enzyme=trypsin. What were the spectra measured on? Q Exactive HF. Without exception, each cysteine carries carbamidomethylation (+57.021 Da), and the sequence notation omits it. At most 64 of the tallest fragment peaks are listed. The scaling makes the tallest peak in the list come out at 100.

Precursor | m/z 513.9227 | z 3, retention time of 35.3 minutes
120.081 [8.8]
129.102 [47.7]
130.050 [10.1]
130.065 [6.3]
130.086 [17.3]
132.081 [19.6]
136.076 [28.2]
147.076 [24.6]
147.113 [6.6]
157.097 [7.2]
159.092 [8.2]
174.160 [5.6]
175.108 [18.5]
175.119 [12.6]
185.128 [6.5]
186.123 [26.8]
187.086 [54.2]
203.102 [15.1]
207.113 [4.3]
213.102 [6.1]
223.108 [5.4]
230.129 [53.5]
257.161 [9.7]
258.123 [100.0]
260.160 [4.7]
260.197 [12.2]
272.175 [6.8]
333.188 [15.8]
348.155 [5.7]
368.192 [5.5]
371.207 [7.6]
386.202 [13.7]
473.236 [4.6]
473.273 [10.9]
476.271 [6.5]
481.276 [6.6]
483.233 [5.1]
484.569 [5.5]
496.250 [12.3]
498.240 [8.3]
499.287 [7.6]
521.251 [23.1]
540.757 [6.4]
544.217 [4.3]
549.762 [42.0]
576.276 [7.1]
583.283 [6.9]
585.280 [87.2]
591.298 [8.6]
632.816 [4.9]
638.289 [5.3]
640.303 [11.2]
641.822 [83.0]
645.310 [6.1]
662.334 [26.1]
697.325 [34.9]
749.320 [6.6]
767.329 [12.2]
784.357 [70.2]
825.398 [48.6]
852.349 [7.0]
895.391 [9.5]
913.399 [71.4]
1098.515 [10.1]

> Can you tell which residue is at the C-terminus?
Arginine, symbol R.

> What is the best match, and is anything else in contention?
* AWIAGKESGGSYSAR, 99%

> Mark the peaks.
136.076 (Y immonium), 159.092 (W immonium), 175.119 (y1), 185.128 (int. IA), 186.123 (int. GK), 230.129 (a2), 257.161 (int. AGK), 258.123 (b2), 333.188 (y3), 371.207 (b3), 386.202 (int. AGKE), 496.250 (y4), 521.251 (y10^2+), 540.757 (y11-H2O^2+), 549.762 (y11^2+), 576.276 (y12-H2O^2+), 583.283 (y5), 585.280 (y12^2+), 632.816 (y13-H2O^2+), 640.303 (y6), 641.822 (y13^2+), 697.325 (y7), 767.329 (y8-NH3), 784.357 (y8), 895.391 (y9-H2O), 913.399 (y9), 1098.515 (y11)

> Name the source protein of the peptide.
LysM domain-containing protein (C6Y08_08000, A0AAP5Q0T6, Lactiplantibacillus pentosus), residues 172 to 186; number of other genes with the same peptide: 5.

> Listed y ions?
y1, y3, y4, y5, y6, y7, y8, y9, y10, y11, y12 and y13.

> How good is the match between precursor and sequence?
Calculated m/z: 513.9232; error: -1.0 ppm.